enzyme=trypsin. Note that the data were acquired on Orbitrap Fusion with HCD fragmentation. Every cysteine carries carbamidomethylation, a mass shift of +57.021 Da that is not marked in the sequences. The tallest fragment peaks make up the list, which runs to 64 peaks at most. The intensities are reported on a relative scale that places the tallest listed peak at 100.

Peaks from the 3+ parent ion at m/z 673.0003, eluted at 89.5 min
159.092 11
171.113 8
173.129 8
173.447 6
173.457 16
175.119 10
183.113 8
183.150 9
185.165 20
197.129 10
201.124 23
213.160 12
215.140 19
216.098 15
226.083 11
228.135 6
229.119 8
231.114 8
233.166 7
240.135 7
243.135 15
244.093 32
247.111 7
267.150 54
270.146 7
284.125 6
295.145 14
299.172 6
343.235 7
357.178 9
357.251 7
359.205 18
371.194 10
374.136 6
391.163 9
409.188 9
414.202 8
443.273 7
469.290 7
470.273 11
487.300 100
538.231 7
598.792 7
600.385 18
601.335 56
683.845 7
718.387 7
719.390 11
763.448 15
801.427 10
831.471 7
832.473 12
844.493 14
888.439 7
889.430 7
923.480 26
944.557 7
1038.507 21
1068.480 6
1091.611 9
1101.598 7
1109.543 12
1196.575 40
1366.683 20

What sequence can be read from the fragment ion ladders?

Precursor m/z 673.0003 at 3+ works out to 2015.979 Da neutral mass.

y series, C-terminal end first, starting from the mass of water plus a proton (19.018):
y ion 487.300: +468.282 = unidentified residues
y ion 600.385: +113.085 = L/I
y ion 763.448: +163.063 = Y
y ion 923.480: +160.032 = C(+57.02)
y ion 1038.507: +115.027 = D
y ion 1109.543: +71.036 = A
y ion 1196.575: +87.032 = S
y ion 1366.683: +170.108 = a gap that could be A + V, or G + L/I
From the final y ion to the whole peptide (MH+): 650.30 = unidentified residues

Starting from a proton (1.007), the b series reads from the N-terminus:
b2 295.145: +294.138 = possibly F + F
b3 409.188: +114.043 = N
b4 538.231: +129.043 = E

Joining the ladders at b 538.231 and y 1366.683: 113.08 = L/I

Result: [294.138]NEL[170.108]SADCYL[468.282], incomplete where a mass is shown. I and L are not distinguished.

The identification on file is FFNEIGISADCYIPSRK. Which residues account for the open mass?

294.138: FF, 294.137 by calculation
170.108: GI, 170.106 by calculation
468.282: PSRK, 468.281 by calculation
The whole peptide comes to 2015.977 Da, against 2015.979 measured.

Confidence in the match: firm
Ion assignments:
487.30 y4
600.39 y5
763.45 y6
923.48 y7
1038.51 y8
1109.54 y9
1196.58 y10
598.79 y10++
1366.68 y12
683.85 y12++
295.15 b2
409.19 b3
538.23 b4
469.29 y4-H2O
470.27 y4-NH3
267.15 a2
171.11 internal-IG
173.13 internal-IS-CO
183.11 internal-IS-H2O
201.12 internal-IS
215.14 internal-EI-CO
216.10 internal-NE-CO
226.08 internal-NE-H2O
243.14 internal-EI
244.09 internal-NE
357.18 internal-NEI
391.16 internal-FNE
414.20 internal-NEIG